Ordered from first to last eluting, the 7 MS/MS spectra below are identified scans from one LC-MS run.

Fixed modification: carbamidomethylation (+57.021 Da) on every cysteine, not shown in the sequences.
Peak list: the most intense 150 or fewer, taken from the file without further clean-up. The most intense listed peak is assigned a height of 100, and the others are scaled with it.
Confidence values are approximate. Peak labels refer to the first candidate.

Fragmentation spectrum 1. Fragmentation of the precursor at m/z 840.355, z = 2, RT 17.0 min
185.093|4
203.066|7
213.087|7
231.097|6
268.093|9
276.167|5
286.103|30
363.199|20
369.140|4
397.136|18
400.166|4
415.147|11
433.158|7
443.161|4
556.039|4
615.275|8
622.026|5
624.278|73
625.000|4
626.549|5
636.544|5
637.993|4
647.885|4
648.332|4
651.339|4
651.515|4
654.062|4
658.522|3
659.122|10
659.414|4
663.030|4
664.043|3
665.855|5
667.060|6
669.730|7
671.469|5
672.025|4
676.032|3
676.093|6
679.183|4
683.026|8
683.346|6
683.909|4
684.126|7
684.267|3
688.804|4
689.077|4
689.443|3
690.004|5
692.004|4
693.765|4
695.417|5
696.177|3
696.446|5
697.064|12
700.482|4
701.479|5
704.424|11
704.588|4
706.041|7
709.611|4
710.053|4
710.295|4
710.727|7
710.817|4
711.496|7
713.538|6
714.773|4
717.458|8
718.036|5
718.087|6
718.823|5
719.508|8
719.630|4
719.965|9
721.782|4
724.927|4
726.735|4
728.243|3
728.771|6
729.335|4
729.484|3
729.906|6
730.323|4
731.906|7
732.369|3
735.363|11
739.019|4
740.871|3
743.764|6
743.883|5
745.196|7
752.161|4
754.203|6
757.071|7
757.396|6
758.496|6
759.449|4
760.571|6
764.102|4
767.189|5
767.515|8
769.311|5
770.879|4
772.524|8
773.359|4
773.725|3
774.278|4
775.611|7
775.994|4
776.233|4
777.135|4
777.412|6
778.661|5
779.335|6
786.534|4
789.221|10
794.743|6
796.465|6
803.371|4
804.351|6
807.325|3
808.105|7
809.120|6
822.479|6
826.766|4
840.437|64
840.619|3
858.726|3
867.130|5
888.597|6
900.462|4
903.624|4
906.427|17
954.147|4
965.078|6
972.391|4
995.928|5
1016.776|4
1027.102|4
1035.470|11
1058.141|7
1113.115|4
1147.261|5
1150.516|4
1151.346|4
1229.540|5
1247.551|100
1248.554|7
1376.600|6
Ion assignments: 276.17 y2, 363.20 y3, 648.33 y6, 735.36 y7, 906.43 y9, 1035.47 y10, 1247.55 y12, 624.28 y12^2+, 1376.60 y13, 688.80 y13^2+, 203.07 b2, 433.16 b4, 774.28 b7, 1229.54 y12-H2O, 615.28 y12-H2O^2+, 730.32 y14-H2O^2+, 286.10 b3-H2O, 415.15 b4-H2O, 1248.55 y12 M+1
Call: DSTEPDEGNSEGVSTR (prob. 99%)
Modified residues: none; Elemental formula: C64H102N20O33; Residues whose order the peaks leave open: D1-S2, P5-D6, G8-N9, E11-V13, T15-R16

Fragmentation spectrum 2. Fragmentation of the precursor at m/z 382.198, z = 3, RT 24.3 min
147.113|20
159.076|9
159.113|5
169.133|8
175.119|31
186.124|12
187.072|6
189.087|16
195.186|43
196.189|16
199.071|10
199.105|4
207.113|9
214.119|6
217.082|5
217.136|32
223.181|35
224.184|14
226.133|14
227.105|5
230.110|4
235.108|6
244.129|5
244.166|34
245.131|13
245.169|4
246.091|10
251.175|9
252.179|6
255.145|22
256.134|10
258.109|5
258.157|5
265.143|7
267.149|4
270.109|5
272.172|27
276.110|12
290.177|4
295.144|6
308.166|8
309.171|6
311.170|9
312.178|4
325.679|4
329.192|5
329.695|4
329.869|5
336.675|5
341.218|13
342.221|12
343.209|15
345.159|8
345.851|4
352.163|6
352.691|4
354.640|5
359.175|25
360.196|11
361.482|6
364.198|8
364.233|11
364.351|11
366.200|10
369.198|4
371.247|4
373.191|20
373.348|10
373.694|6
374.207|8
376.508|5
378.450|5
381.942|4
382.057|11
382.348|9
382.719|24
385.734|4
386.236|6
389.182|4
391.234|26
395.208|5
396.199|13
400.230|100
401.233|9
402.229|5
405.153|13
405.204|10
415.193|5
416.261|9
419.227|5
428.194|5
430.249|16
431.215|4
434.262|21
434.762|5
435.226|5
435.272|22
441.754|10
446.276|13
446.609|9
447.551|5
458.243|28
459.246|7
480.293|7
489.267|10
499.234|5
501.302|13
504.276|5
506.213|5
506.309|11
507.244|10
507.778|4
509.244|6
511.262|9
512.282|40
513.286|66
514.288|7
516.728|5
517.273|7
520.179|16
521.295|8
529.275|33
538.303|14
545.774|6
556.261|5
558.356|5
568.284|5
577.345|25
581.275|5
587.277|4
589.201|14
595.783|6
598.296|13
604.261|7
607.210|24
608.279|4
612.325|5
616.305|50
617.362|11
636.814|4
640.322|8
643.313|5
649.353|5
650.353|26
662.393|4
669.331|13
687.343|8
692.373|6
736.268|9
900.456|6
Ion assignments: 175.12 y1, 272.17 y2, 343.21 y3, 400.23 y4, 265.14 y5^2+, 687.34 y7, 900.46 y9, 245.13 b2, 359.18 b3, 458.24 b4, 529.28 b5, 255.15 y2-NH3, 256.13 y5-H2O^2+, 669.33 y7-H2O, 507.24 y10-H2O^2+, 598.30 b6-H2O, 217.14 a2, 430.25 a4, 258.11 internal EGA, 345.16 internal MNV, 401.23 y4 M+1, 459.25 b4 M+1
Call: IMNVASEGAPR (prob. 99%)
Modified residues: none; Elemental formula: C47H81N15O16S; Residues whose order the peaks leave open: I1-M2

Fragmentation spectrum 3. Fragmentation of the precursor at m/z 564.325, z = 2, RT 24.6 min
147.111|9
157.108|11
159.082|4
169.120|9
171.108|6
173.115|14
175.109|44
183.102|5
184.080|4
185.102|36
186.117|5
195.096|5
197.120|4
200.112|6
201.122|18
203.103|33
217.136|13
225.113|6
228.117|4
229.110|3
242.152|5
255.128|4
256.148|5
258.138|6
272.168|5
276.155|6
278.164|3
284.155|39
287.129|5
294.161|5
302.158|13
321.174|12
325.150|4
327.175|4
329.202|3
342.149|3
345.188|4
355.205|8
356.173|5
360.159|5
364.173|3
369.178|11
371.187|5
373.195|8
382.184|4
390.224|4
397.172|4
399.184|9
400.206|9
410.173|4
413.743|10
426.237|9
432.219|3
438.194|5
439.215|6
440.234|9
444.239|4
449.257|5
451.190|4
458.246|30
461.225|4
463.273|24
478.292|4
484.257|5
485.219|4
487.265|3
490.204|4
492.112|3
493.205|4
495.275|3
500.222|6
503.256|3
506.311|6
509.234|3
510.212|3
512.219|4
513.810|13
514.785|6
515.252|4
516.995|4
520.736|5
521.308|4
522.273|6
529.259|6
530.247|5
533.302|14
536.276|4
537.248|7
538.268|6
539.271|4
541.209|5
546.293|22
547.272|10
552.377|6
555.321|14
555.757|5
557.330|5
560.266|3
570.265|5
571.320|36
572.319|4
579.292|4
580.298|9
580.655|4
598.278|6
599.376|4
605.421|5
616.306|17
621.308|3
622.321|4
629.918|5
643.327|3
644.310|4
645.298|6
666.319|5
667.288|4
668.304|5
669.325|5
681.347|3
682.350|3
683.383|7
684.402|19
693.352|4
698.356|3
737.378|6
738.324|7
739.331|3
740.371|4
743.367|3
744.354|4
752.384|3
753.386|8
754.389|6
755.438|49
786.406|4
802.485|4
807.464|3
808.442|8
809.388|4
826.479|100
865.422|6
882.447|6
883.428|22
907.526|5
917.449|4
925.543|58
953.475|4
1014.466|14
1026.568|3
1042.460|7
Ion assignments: 147.11 y1, 321.17 y3, 571.32 y5, 684.40 y6, 755.44 y7, 826.48 y8, 413.74 y8^2+, 925.54 y9, 463.27 y9^2+, 203.10 b2, 444.24 b5, 557.33 b6, 807.46 b8, 907.53 y9-H2O, 284.16 b3-H2O, 426.24 b5-H2O, 175.11 a2, 555.32 p-H2O^2+, 201.12 internal TV, 242.15 internal VAA, 572.32 y5 M+1
Call: TTVAALIHSSK (prob. 99%)
Modified residues: none; Elemental formula: C49H86N14O16; Residues whose order the peaks leave open: I7-H8

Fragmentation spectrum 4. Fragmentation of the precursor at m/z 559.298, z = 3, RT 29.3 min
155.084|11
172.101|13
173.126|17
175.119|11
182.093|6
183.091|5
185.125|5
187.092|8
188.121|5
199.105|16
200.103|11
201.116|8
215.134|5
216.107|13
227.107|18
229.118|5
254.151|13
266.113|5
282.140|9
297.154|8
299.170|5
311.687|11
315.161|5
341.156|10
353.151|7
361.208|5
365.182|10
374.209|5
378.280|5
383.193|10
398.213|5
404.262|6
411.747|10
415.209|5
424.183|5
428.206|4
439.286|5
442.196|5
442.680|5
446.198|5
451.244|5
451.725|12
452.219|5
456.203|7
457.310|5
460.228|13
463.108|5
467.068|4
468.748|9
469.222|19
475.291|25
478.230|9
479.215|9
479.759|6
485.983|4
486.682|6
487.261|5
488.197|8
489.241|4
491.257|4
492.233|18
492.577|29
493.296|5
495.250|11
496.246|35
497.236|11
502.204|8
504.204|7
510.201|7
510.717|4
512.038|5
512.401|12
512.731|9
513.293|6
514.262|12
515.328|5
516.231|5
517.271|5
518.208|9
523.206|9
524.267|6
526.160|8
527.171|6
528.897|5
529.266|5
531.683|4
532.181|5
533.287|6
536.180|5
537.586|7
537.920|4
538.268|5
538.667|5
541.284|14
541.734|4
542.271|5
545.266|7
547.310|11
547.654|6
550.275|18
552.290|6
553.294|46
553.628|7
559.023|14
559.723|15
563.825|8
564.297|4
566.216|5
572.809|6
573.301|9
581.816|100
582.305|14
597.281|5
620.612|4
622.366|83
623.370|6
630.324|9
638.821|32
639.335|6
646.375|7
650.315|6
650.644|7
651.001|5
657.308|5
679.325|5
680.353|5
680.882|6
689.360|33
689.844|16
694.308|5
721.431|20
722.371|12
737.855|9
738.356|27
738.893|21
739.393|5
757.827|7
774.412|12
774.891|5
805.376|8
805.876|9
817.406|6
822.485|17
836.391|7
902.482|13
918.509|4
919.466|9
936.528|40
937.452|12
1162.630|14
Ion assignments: 175.12 y1, 404.26 y3, 622.37 y5, 311.69 y5^2+, 721.43 y6, 822.49 y7, 411.75 y7^2+, 936.53 y8, 533.29 y9^2+, 1162.63 y10, 581.82 y10^2+, 689.36 y12^2+, 738.89 y13^2+, 774.41 y14^2+, 200.10 b2, 299.17 b3, 514.26 b5, 918.51 y8-H2O, 572.81 y10-H2O^2+, 573.30 y10-NH3^2+, 630.32 y11-NH3^2+, 680.35 y12-H2O^2+, 182.09 b2-H2O, 383.19 b4-NH3, 496.25 b5-H2O, 497.24 b5-NH3, 836.39 b8-H2O, 553.29 p-H2O^3+, 442.20 internal TNPE, 553.63 p-H2O^3+ M+1, 623.37 y5 M+1, 739.39 y13^2+ M+1
Call: QAVTNPENTVFATKR (prob. 99%)
Modified residues: none; Elemental formula: C72H118N22O24; Residues whose order the peaks leave open: T4-N5, F11-A12, T13-K14

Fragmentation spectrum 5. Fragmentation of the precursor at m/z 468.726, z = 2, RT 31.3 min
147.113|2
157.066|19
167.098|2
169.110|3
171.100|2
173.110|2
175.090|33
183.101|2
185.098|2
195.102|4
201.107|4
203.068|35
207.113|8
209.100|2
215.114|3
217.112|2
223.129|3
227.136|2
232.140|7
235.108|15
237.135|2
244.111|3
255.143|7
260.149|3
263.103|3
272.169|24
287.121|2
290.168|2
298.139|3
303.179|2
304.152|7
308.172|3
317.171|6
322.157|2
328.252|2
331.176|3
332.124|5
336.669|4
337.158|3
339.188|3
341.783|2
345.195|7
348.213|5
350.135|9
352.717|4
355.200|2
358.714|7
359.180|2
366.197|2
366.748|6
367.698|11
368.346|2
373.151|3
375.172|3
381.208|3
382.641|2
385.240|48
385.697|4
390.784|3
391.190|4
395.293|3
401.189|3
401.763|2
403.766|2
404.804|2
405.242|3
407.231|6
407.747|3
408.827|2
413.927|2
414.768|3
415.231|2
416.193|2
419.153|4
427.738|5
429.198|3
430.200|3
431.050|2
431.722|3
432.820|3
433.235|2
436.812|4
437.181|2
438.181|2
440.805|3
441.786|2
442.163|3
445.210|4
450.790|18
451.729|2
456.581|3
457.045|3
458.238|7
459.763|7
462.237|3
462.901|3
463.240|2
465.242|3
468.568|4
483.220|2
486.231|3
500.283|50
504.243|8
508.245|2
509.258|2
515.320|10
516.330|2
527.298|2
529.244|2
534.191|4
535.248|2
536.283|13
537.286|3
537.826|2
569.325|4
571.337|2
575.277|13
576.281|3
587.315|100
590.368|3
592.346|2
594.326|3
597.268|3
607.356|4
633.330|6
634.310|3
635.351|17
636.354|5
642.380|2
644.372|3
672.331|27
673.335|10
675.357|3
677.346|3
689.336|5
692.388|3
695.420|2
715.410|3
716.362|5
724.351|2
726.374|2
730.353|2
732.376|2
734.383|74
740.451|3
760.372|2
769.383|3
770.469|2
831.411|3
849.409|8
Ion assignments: 272.17 y2, 500.28 y4, 587.32 y5, 734.38 y6, 367.70 y6^2+, 849.41 y7, 203.07 b2, 350.14 b3, 255.14 y2-NH3, 359.18 y6-NH3^2+, 332.12 b3-H2O, 419.15 b4-H2O, 207.11 internal FS-CO, 235.11 internal FS, 263.10 internal DF
Call: SDFSDLPR (prob. 99%)
Modified residues: none; Elemental formula: C40H61N11O15; Residues whose order the peaks leave open: D5-L6, P7-R8

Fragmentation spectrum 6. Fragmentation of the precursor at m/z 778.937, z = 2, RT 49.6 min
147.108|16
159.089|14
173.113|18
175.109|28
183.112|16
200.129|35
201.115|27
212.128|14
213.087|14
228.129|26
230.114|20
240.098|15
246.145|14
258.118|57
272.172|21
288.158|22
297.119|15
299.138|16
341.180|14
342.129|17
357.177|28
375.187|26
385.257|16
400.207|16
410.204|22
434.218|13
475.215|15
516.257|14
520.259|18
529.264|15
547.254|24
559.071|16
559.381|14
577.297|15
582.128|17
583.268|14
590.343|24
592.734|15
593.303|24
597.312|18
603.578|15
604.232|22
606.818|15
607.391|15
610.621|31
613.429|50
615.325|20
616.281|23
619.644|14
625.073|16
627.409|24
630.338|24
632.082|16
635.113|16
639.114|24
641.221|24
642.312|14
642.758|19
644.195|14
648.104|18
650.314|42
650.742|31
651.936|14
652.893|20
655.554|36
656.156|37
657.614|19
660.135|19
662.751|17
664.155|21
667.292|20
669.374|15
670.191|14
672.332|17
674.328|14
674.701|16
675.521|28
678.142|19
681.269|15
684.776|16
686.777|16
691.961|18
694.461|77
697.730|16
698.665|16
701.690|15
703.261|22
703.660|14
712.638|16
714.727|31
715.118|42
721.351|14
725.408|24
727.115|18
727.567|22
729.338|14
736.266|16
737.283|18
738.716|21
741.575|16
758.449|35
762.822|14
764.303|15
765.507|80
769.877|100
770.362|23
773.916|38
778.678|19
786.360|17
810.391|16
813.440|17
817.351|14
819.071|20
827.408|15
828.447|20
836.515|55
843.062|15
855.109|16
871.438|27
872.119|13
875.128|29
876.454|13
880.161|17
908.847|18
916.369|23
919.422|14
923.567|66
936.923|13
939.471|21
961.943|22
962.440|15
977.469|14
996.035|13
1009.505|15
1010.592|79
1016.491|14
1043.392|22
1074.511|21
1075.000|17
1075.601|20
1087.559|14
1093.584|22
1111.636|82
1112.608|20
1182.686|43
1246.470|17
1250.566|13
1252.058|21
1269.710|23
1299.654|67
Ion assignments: 272.17 y2, 385.26 y3, 694.46 y6, 765.51 y7, 923.57 y9, 1010.59 y10, 1111.64 y11, 1182.69 y12, 1269.71 y13, 288.16 b3, 375.19 b4, 357.18 b4-H2O, 529.26 b6-H2O, 230.11 internal SAA
Call: SSLSATSSAAPVLLPR (prob. 99%)
Modified residues: none; Elemental formula: C67H117N19O23; Residues whose order the peaks leave open: S1-L3, S8-A9, P11-L13, P15-R16

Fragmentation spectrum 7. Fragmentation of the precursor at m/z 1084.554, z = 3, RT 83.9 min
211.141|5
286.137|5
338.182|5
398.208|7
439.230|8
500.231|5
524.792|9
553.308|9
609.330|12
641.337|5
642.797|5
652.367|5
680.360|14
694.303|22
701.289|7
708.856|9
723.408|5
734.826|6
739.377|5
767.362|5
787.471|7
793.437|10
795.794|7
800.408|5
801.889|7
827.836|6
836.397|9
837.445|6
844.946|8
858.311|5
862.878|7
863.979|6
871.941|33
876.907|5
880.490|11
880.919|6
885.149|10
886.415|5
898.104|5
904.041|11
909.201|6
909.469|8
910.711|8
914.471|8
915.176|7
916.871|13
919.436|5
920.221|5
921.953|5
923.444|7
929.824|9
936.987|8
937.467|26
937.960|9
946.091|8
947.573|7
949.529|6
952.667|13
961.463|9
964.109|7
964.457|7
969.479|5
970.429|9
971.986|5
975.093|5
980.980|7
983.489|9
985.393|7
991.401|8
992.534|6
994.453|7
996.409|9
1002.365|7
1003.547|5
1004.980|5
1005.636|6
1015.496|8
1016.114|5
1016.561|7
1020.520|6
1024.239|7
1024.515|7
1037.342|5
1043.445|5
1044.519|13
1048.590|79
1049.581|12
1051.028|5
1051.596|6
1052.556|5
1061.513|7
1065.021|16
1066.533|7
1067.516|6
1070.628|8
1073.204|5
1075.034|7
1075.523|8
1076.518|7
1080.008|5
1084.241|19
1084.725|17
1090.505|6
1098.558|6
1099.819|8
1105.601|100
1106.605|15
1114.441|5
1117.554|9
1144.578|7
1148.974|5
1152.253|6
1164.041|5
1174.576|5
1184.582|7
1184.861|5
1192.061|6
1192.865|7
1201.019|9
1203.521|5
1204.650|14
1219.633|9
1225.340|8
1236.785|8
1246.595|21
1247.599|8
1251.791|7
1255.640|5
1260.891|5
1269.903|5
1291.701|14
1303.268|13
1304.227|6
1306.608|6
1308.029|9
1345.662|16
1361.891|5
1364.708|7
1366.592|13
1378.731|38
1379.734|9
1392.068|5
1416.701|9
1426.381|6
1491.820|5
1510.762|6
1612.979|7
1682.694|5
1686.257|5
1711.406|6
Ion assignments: 338.18 y2, 439.23 y3, 609.33 y5, 880.49 y8, 1048.59 y10, 524.79 y10^2+, 1105.60 y11, 553.31 y11^2+, 1291.70 y13, 1378.73 y14, 1491.82 y15, 694.30 b6, 961.46 b9, 1090.51 b10, 1246.60 b12, 1345.66 b13, 1416.70 b14, 708.86 b14^2+, 801.89 b16^2+, 880.92 b18^2+, 937.47 b19^2+, 980.98 b20^2+, 909.47 y19-H2O^2+, 836.40 b17-H2O^2+, 1015.50 b21-H2O^2+, 1065.02 b22-H2O^2+, 937.96 b19^2+ M+1, 1106.61 y11 M+1, 1247.60 b12 M+1, 1379.73 y14 M+1
Call: KDSEFSPGLEGVVAGESAISSVGPASLAGLTYR (prob. 99%)
Modified residues: none; Elemental formula: C142H227N37O50; Residues whose order the peaks leave open: K1-S6, P7-L9, G11-V12, G15-E16, S17-A18, S21-V22, P24-A25, S26-A28, G29-L30, Y32-R33

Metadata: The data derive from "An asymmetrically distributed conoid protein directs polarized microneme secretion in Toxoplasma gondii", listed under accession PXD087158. Species sampled: Toxoplasma gondii ME49. Recorded for this sample: extract: streptavidin enrichment of biotinylated proteins, in-gel tryptic digest. Proteins were proteolysed with trypsin.